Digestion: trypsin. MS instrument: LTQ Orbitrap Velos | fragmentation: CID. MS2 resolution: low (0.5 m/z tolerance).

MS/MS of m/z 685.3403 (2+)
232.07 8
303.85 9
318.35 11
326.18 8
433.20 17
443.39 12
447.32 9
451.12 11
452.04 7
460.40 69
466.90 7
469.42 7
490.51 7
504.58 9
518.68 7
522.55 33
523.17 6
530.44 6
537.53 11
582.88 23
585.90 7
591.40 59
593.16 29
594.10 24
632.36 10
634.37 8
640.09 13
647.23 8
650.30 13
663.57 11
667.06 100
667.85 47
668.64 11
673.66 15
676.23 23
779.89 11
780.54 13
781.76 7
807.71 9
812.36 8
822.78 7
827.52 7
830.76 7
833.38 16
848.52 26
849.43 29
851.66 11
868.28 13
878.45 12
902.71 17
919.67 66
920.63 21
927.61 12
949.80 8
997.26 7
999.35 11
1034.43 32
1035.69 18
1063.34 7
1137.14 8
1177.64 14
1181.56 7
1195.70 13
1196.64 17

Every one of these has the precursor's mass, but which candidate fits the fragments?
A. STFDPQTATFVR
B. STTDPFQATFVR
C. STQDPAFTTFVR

The answer is A, STFDPQTATFVR.

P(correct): 99%
Fragment assignments: 318.35 is b3-H2O, 433.20 is b4-H2O, 451.12 is b4, 460.40 is y8++, 522.55 is y4, 530.44 is b5-H2O, 591.40 is y10++, 848.52 is b8, 919.67 is y8, 920.63 is y8 M+1, 1034.43 is y9, 1177.64 is b11-H2O, 1181.56 is y10, 1195.70 is b11